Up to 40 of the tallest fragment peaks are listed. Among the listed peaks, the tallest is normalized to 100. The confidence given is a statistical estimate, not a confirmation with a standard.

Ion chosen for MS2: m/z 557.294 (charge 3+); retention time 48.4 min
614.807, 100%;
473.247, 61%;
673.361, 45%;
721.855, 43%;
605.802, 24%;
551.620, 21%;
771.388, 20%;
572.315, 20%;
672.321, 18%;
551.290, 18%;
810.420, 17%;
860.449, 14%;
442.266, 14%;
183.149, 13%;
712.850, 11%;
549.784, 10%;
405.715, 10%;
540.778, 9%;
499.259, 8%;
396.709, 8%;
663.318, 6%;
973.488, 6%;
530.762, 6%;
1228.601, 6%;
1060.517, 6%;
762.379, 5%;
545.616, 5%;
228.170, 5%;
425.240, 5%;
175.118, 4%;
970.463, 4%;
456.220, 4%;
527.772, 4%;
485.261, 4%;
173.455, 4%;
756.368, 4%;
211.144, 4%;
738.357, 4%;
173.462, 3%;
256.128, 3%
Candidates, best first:
* KVVDPASYHTVPSNR, near certain, 99%
Mods: none
Organism: Enterocloster citroniae
Neutral mass: 1668.860 Da
Marked peaks:
614.807, 100% y11++;
473.247, 61% y4;
673.361, 45% y6;
721.855, 43% y13++;
605.802, 24% y11-H2O++;
551.620, 21% p-NH3+++;
771.388, 20% y14++;
572.315, 20% y5;
672.321, 18% y12++;
551.290, 18% p-H2O+++;
810.420, 17% y7;
860.449, 14% b8;
442.266, 14% b4;
183.149, 13% unassigned;
712.850, 11% y13-H2O++;
549.784, 10% b10++;
405.715, 10% y7++;
540.778, 9% b10-H2O++;
499.259, 8% b9++;
396.709, 8% y7-H2O++;
663.318, 6% y12-H2O++;
973.488, 6% y8;
530.762, 6% y9++;
1228.601, 6% y11;
1060.517, 6% y9;
762.379, 5% y14-H2O++;
545.616, 5% unassigned;
228.170, 5% b2;
425.240, 5% b4-NH3;
175.118, 4% y1;
970.463, 4% unassigned;
456.220, 4% y4-NH3;
527.772, 4% unassigned;
485.261, 4% unassigned;
173.455, 4% unassigned;
756.368, 4% unassigned;
211.144, 4% b2-NH3;
738.357, 4% unassigned;
173.462, 3% unassigned;
256.128, 3% internal PAS

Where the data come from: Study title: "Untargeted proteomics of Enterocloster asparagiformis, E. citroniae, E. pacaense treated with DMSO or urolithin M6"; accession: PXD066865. Experimental condition: material: cell lysate; treatment: vehicle (DMSO); time: 4 h. The protease used was trypsin. MS used: Orbitrap Fusion.